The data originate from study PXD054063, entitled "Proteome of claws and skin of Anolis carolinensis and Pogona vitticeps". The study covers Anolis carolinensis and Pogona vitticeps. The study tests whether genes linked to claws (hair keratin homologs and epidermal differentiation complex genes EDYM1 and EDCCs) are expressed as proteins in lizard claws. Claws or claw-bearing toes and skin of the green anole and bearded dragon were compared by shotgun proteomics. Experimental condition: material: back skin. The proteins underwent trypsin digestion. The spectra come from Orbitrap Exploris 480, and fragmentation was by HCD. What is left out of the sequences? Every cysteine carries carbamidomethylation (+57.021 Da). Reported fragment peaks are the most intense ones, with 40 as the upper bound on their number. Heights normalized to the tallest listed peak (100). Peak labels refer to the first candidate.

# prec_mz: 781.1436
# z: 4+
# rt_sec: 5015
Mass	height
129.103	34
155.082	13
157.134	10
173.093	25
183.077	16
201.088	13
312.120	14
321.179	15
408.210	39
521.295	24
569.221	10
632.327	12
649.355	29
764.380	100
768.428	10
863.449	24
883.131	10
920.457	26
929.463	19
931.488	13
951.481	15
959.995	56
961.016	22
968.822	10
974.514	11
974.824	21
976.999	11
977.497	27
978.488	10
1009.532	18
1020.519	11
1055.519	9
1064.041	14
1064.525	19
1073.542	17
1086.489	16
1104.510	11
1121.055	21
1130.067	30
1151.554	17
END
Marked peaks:
y3 +SSK 321.179
y4 +S 408.210
y5 +L 521.295
y6 +Q 649.355
y7 +D 764.380
y8 +V 863.449
y9 +N 977.497
y10 +S 1064.525
y11 +S 1151.554
y17(2+) 931.488
y18(2+) +G 959.995
y19(2+) +V 1009.532
b2 +EA 201.088
b9 1104.510
b16(2+) 929.463
b20(2+) 1130.067
y1-H2O 129.103
y6-NH3 632.327
y18-NH3(2+) 951.481
b2-H2O 183.077
b3-H2O 312.120
b5-H2O 569.221
b9-H2O 1086.489
b16-H2O(2+) 920.457
b17-H2O(2+) 976.999
b18-H2O(2+) 1020.519
b19-H2O(2+) 1064.041
b20-H2O(2+) 1121.055
a2 173.093
Top hit: EAEEQFNKQVGALRQEISSNVDQLSSSK
Estimated confidence: 99%
Chemical formula: C130H213N39O50; Calculated mass: 3120.5323 Da; Matched intensity: 83%; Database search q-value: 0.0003; Source protein: IF rod domain-containing protein (LOC110074871, A0ABM5GM12); Residues: 802-829; Taxon: Pogona vitticeps; Observed mass: 3120.545 Da; Residues the ladder does not order: E1-A2, E3-Q9, A12-E16, S26-K28